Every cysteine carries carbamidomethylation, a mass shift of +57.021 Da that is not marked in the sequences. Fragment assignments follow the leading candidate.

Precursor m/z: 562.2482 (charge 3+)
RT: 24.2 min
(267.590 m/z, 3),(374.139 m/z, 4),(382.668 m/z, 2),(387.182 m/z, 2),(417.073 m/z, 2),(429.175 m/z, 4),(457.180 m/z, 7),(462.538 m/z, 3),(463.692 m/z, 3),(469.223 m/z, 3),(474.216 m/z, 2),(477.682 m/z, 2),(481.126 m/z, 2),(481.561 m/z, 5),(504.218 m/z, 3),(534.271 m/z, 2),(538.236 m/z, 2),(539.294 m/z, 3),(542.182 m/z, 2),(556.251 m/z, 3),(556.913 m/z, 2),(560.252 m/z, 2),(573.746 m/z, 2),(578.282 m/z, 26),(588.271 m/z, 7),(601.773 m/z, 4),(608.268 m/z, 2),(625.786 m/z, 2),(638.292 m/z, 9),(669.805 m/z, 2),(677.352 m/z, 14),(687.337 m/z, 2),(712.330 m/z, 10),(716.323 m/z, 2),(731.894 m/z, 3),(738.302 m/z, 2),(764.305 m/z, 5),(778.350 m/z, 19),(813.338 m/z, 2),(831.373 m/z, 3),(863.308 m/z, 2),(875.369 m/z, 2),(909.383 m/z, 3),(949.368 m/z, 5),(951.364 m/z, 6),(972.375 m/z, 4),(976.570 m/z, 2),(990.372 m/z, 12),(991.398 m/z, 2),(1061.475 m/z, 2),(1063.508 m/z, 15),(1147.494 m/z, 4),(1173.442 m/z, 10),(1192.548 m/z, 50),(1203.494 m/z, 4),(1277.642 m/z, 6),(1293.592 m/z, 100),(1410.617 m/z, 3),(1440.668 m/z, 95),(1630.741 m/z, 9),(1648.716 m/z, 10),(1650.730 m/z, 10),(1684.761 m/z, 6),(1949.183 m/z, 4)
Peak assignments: {"578.28": "y4", "677.35": "y5 +V", "1063.51": "y8 +RDD", "1192.55": "y9 +E", "1293.59": "y10 +T", "1440.67": "y11 +F", "778.35": "b6", "588.27": "y9-NH3²⁺", "638.29": "y10-H2O²⁺", "712.33": "y11-NH3²⁺", "374.14": "b3-H2O", "875.37": "b7-H2O", "990.37": "b8-H2O", "1203.49": "b10-H2O", "556.25": "p-H2O³⁺", "534.27": "int FTER"}
Assignment: EDFTERDDVNWMK (confident, 99%)
Chemical formula: C72H105N19O26S; Calculated monoisotopic mass: 1683.7199 Da; Error: +1.7 ppm; Intensity explained: 68%; Backbone bonds with an ion: 7 of 12; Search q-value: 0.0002; Precursor neutral mass: 1683.723 Da

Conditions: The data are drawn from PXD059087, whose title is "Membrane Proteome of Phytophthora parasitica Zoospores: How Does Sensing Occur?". Derived from Phytophthora nicotianae. Conditions of this sample: material: zoospore flagella membrane fraction; time: zoospore stage; medium: V8 liquid medium, then 2% water agar for 7 days, zoospores released in water; extract: membrane-enriched (Mem-PER), SDS-PAGE gel band in-gel tryptic digest. The enzyme used for digestion was trypsin. The instrument in this experiment was timsTOF Pro.